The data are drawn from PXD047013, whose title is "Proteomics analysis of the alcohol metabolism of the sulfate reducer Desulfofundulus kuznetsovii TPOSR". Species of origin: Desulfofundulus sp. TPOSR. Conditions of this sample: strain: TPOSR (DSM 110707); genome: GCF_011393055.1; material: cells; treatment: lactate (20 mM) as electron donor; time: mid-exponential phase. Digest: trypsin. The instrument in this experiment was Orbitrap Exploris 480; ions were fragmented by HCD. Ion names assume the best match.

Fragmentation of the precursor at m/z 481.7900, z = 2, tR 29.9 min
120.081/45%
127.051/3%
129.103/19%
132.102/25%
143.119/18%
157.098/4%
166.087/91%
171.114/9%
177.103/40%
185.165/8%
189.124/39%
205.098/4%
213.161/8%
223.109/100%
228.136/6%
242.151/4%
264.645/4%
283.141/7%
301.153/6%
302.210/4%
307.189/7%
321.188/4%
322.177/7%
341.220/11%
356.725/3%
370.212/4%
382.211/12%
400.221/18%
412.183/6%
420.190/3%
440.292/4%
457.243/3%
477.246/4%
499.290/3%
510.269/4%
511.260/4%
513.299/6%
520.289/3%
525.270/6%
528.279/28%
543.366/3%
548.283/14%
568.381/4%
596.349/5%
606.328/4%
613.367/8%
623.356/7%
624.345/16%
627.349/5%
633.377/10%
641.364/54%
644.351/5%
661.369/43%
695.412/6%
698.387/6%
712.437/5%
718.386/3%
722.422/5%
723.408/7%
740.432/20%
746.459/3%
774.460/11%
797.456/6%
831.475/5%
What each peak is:
132.102	y1
171.114	y2-H2O
189.124	y2
302.210	y3
477.246	b4
520.289	a5
548.283	b5
633.377	a6
661.369	b6
746.459	a7
774.460	b7
831.475	b8
Interpretation: KYNAAIIGL
Conf.: 0.99
PTMs: none; Molecular formula: C45H75N11O12; Calculated mass: 961.5597 Da; Explained intensity: 20%; Observed mass: 961.565 Da; Cleavage: one end was not made by the enzyme; Order not shown by the fragments: K1-A4